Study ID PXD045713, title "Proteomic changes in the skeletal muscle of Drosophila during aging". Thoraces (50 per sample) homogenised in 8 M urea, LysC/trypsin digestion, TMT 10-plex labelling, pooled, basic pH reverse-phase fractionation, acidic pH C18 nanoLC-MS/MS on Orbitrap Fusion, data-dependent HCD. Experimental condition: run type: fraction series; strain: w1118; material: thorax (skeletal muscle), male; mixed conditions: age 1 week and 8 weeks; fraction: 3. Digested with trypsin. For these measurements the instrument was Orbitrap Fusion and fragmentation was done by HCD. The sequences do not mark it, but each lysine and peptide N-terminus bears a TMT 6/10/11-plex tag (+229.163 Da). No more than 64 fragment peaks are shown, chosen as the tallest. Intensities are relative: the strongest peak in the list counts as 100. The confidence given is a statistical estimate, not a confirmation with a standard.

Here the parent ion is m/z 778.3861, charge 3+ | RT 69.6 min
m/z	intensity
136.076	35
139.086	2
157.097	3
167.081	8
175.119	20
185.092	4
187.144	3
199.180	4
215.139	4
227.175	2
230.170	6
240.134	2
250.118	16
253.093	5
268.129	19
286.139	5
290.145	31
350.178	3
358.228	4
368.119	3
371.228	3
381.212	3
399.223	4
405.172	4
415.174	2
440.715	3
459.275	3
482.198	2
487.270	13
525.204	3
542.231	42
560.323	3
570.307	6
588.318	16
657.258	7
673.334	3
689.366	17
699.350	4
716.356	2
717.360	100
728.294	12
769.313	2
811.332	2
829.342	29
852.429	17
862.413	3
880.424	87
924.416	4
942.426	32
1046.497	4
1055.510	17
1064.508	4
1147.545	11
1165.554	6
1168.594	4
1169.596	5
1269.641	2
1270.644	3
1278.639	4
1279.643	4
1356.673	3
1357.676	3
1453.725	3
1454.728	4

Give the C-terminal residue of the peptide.
Arginine, R.

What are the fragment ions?
717.36: b5, 880.42: b6, 542.23: y4, 136.08: imm(Y), 942.43: y8, 290.15: y2, 829.34: y7, 175.12: y1, 268.13: int(PST-H2O), 689.37: a5, 1055.51: y9, 852.43: a6, 588.32: b4, 487.27: b3, 728.29: y6, 1147.55: b9-H2O, 167.08: int(PS-H2O), 657.26: y5, 230.17: intact tag, 1165.55: b9, 570.31: b4-H2O, 1169.60: y10 13C, 253.09: int(DH), 286.14: int(PST), 699.35: b5-H2O, 1168.59: y10, 405.17: y3, 1064.51: b8, 1046.50: b8-H2O, 358.23: b2, 199.18: int(LI-CO), 399.22: int(PSTL), 1279.64: b10 13C, 215.14: int(TL), 1278.64: b10, 1454.73: y13 13C, 185.09: int(PS), 924.42: y8-H2O, 368.12: int(DHD), 187.14: int(TL-CO), 1357.68: y12 13C, 862.41: b6-H2O, 560.32: a4, 459.28: a3, 1453.73: y13, 1270.64: y11 13C, 1356.67: y12, 525.20: y4-NH3, 157.10: int(PS-CO), 415.17: y7^2, 1269.64: y11, 227.18: int(LI), 811.33: y7-H2O

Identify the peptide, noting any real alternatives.
1. GAETEYPSTLILTADHDDR (very strong, 99%)

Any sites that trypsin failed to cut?
No missed cleavages.

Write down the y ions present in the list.
y1, y2, y3, y4, y5, y6, y7, y8, y9, y10, y11, y12 and y13.

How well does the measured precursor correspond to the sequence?
The theoretical value, m/z 778.3868, yields a relative error of -0.9 ppm.